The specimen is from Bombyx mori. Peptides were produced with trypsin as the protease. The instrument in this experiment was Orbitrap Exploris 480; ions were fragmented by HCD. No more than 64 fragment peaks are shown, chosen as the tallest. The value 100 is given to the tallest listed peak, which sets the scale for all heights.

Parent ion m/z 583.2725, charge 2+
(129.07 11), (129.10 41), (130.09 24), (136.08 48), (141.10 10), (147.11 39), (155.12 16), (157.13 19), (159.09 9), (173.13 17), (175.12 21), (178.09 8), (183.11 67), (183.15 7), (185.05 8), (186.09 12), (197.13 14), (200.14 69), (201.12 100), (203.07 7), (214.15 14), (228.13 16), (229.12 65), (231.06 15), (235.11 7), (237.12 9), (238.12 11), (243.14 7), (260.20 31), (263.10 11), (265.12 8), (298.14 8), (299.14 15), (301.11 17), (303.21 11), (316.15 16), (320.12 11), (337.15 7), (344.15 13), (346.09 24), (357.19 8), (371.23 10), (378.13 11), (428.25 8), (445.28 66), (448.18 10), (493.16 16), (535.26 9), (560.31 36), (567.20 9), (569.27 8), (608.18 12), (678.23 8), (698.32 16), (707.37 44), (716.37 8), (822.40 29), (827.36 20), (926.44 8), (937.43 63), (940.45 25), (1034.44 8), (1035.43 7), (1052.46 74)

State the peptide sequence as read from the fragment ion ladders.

Since the precursor at m/z 583.2725 has charge 2+, its neutral mass is 1164.530 Da.

Series: y; read from: C-terminus; start: water plus a proton (19.018):
y1 147.11: +128.09 = K
y2 260.20: +113.09 = L/I
y4 445.28: +185.08 = perhaps A + N, or G + Q (order unknown)
y5 560.31: +115.03 = D
y6 707.37: +147.06 = F
y7 822.40: +115.03 = D
y8 937.43: +115.03 = D
y9 1052.46: +115.03 = D
Taking the last y ion from MH+ leaves 113.08 = L/I

b series, read from the N-terminus, starting from a proton (1.007):
b2 229.12: +228.11 = perhaps D + L/I, or E + V, or M + P (order unknown)
b3 344.15: +115.03 = D

Together the steps give LDDDFD[185.08 Da]LK, with each open stretch written as its mass. Each L may be isoleucine.

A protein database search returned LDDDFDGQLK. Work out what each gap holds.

Gap 185.08 -> GQ (185.080)
Whole peptide: calculated 1164.530 Da, measured 1164.530.

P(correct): 0.99
Assigned peaks: 129.10 (y(1)-H2O), 130.09 (y(1)-NH3), 147.11 (y(1)), 186.09 (int(GQ)), 201.12 (a(2)), 203.07 (int(DD-CO)), 229.12 (b(2)), 231.06 (int(DD)), 235.11 (int(DF-CO)), 260.20 (y(2)), 263.10 (int(DF)), 301.11 (int(DGQ)), 316.15 (a(3)), 320.12 (int(FDG)), 344.15 (b(3)), 346.09 (int(DDD)), 371.23 (y(3)-NH3), 378.13 (int(DDF)), 428.25 (y(4)-NH3), 445.28 (y(4)), 448.18 (int(FDGQ)), 493.16 (int(DDDF)), 560.31 (y(5)), 707.37 (y(6)), 822.40 (y(7)), 937.43 (y(8)), 1034.44 (y(9)-H2O), 1035.43 (y(9)-NH3), 1052.46 (y(9))